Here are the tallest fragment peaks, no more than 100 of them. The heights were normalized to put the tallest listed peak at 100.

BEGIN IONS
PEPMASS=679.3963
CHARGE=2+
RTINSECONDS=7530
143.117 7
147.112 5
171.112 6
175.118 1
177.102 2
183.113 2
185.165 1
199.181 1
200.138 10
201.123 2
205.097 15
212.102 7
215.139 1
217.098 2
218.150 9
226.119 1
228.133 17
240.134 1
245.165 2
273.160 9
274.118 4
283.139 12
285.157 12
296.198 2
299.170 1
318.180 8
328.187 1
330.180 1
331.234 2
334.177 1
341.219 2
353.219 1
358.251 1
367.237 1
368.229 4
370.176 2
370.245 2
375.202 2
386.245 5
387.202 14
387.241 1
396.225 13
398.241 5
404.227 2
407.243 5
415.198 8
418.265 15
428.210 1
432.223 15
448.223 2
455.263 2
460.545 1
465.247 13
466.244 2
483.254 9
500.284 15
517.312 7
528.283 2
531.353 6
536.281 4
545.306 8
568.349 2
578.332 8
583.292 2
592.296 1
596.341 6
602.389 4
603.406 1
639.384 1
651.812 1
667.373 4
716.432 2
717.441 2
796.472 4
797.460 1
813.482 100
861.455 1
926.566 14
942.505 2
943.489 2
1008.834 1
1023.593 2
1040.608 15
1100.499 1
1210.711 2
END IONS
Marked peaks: 147.112 [y1+ +K] | 218.150 [y2+ +A] | 331.234 [y3+ +I] | 418.265 [y4+ +S] | 531.353 [y5+ +L] | 602.389 [y6+ +A] | 716.432 [y7+ +N] | 813.482 [y8+ +P] | 407.243 [y8++] | 926.566 [y9+ +L] | 1040.608 [y10+ +N] | 1210.711 [y12+ +GL] | 205.097 [b2+ +FG] | 318.180 [b3+ +L] | 432.223 [b4+ +N] | 545.306 [b5+ +L] | 200.138 [y2-H2O+] | 201.123 [y2-NH3+] | 398.241 [y8-H2O++] | 1023.593 [y10-NH3+] | 568.349 [y11-H2O++] | 415.198 [b4-NH3+] | 528.283 [b5-NH3+] | 177.102 [a2+] | 404.227 [a4+] | 517.312 [a5+] | 143.117 [internal GL-CO] | 171.112 [internal GL] | 212.102 [internal PN] | 228.133 [internal LN] | 283.139 [internal PNA] | 285.157 [internal GLN] | 299.170 [internal NAL] | 341.219 [internal LNL] | 396.225 [internal LPNA] | 483.254 [internal PNALS] | 596.341 [internal PNALSI]
Rank 1: FGLNLPNALSIAK
Estimated probability: 0.99
Error: +1.1 ppm; Share of listed intensity explained: 72%; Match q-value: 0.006; Source protein: Ribonucleoside-triphosphate reductase class III catalytic subunit (MMINT_09050, R9T6P6); Protein positions: 184-196; Precursor neutral mass: 1356.778 Da; Residues whose order the peaks leave open: none

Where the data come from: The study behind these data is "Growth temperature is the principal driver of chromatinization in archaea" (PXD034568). Recorded for this sample: organism: Methanomassiliicoccus luminyensis; strain: DSM 25720; material: cells; extract: whole cell extract; time: 10 days growth. Digestion was done with trypsin. For these measurements the instrument was Q Exactive and fragmentation was done by HCD.